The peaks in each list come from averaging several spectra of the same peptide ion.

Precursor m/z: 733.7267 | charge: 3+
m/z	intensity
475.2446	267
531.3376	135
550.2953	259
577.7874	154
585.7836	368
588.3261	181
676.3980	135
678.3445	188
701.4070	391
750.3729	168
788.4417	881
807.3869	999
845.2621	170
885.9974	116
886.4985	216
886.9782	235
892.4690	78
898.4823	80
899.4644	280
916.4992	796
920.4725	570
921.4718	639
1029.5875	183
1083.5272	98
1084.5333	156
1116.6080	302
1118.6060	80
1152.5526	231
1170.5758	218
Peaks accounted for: 475.2446 is y_4; 588.3261 is y_5 +L; 701.4070 is y_6 +L; 788.4417 is y_7 +S; 916.4992 is y_8 +Q; 1029.5875 is y_9 +I; 1116.6080 is y_10 +S; 550.2953 is b_5; 678.3445 is b_6 +Q; 807.3869 is b_7 +E; 920.4725 is b_8 +L; 1083.5272 is b_9 +Y; 1170.5758 is b_10 +S; 585.7836 is b_10++; 898.4823 is b_16++; 899.4644 is y_8-NH3; 1152.5526 is b_10-H2O; 892.4690 is a_8; 921.4718 is b_8 13C
Best match: HAVLEQELYSIQSLLAQEK (almost certain, 99%)
Calculated monoisotopic mass: 2198.1583 Da
Bonds covered: 12 of 18
Residues whose order the peaks leave open: H1-E5, Q17-K19

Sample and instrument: Derived from Zea mays. Fragmentation was carried out by CID.